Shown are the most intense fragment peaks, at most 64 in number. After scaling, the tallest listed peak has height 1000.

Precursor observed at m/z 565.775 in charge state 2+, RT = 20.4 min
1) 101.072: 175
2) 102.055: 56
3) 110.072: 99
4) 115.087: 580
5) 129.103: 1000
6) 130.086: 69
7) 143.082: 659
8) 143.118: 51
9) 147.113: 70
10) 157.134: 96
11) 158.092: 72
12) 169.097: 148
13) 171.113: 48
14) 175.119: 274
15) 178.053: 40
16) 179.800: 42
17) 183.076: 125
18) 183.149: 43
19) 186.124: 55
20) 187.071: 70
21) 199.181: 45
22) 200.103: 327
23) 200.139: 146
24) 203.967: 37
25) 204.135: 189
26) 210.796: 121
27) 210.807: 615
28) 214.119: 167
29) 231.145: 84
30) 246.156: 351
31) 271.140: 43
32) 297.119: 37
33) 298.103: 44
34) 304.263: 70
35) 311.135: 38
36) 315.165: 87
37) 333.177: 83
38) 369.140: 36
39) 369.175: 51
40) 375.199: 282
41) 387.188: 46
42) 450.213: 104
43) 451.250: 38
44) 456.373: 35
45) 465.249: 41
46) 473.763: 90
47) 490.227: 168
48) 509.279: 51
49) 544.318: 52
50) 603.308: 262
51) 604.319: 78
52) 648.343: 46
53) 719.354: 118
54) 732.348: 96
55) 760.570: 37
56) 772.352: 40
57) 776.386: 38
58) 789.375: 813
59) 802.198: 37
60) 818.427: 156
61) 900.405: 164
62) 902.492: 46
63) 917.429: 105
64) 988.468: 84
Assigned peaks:
175.119,y1
246.156,y2
375.199,y3
490.227,y4
603.308,y5
732.348,y6
789.375,y7
917.429,y8
988.468,y9
143.082,b2
214.119,b3
158.092,y1-17
772.352,y7-17
900.405,y8-17
450.213,y8-18(2+)
115.087,a2
186.124,a3
187.071,int. GE
200.103,int. AQ
271.140,int. AAQ
101.072,Q immonium
102.055,E immonium
Plausible peptides:
- AAAQGELDEAR [0.99]
Mods: none; Molecular formula: C45H75N15O19; Calculated monoisotopic mass: 1129.5364 Da; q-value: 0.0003; Precursor neutral mass: 1129.535 Da; Order not shown by the fragments: none

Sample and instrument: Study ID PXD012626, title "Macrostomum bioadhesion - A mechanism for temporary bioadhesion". Organism: Macrostomum lignano. Conditions of this sample: strain: DV1. The digestion used trypsin. Instrument and fragmentation method: Q Exactive, HCD.